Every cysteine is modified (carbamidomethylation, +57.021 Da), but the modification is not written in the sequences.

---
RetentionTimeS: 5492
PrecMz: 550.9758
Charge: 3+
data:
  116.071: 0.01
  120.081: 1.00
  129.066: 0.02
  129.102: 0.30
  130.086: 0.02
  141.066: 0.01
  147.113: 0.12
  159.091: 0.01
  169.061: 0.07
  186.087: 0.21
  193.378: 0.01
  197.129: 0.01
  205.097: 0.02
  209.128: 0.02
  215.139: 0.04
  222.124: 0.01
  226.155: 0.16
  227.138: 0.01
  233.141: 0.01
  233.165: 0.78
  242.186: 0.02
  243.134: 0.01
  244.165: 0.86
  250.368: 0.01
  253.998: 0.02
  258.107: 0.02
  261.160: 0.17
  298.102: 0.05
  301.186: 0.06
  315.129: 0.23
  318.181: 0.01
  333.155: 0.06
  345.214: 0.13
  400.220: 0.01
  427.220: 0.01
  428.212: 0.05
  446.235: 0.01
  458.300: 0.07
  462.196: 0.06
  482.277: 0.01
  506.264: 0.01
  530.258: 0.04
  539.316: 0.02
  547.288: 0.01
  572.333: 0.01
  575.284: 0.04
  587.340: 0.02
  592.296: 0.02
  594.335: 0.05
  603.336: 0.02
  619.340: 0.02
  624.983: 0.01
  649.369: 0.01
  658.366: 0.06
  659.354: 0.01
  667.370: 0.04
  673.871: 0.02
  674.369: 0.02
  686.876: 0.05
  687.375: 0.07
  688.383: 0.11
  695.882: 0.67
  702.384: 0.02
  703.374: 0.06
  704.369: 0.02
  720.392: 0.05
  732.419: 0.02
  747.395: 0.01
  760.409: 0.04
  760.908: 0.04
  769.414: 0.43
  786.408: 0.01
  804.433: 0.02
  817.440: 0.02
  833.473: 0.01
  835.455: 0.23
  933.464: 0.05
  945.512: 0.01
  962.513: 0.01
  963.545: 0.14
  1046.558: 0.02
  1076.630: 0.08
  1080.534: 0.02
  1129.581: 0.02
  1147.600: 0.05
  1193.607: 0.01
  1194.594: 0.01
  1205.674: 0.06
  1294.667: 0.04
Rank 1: LFGQELKFTEITPK
Estimated probability: 99%
Other contenders: none found
Modifications: none
Molecular formula: C78H123N17O22
Calculated mass: 1649.9029 Da
Precursor mass error: +1.6 ppm
Intensity explained: 88%
Cleavages seen: 12 of 13
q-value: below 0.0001
Protein: Vitellogenin (NEMVEDRAFT_v1g205229, A7S177)
Residues: 845-858
Measured neutral mass: 1649.906 Da
Residues the ladder does not order: L6-K7
Fragment matches: y1 at 147.113, y2 at 244.165, y3 at 345.214, y4 at 458.300, y5 at 587.340, y6 at 688.383, y7 at 835.455, y9 at 1076.630, y10 at 1205.674, y10 2+ at 603.336, y11 2+ at 667.370, y12 2+ at 695.882, y13 2+ at 769.414, b2 at 261.160, b3 at 318.181, b4 at 446.235, b5 at 575.284, b8 at 963.545, b8 2+ at 482.277, b10 at 1193.607, b12 2+ at 704.369, y1-H2O at 129.102, y1-NH3 at 130.086, y2-H2O at 226.155, y2-NH3 at 227.138, y7-H2O at 817.440, y10-H2O 2+ at 594.335, y11-H2O 2+ at 658.366, y12-H2O 2+ at 686.876, y12-NH3 2+ at 687.375, y13-H2O 2+ at 760.409, y13-NH3 2+ at 760.908, b7-NH3 2+ at 400.220, b8-H2O at 945.512, b9-H2O at 1046.558, a2 at 233.165, a5 at 547.288, internal GQ at 186.087, internal IT-H2O at 197.129, internal FG at 205.097, internal IT at 215.139, internal LK at 242.186, internal EL at 243.134, internal QE at 258.107, internal GQE at 315.129, internal FGQ at 333.155, internal GQEL at 428.212, internal FGQE at 462.196, internal KFTE at 506.264, imm(F) at 120.081

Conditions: Biological source: Nematostella vectensis. Cleaved with trypsin. Spectra were recorded on Q Exactive using HCD fragmentation.